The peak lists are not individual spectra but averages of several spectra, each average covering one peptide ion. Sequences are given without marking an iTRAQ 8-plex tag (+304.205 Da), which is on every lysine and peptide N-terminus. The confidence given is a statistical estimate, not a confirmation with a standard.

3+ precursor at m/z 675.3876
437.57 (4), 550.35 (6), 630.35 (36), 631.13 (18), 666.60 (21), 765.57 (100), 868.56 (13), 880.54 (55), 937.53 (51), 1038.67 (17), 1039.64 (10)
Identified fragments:
765.57	y7
880.54	y8
937.53	y9
1038.67	y10
437.57	b5(2+)
630.35	b9(2+)
666.60	y13-H2O(2+)
1039.64	y10 isotope
Candidate peptides:
1. SPWPTLTGDPPLVIAR	0.90
Modifications: only the fixed ones | Calculated mass: 2023.1409 Da | Share of listed intensity explained: 89% | Organism: Arabidopsis thaliana

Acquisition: Sample organism: Arabidopsis thaliana. MS/MS fragmentation: CID. Fragment tolerance: 0.5 m/z.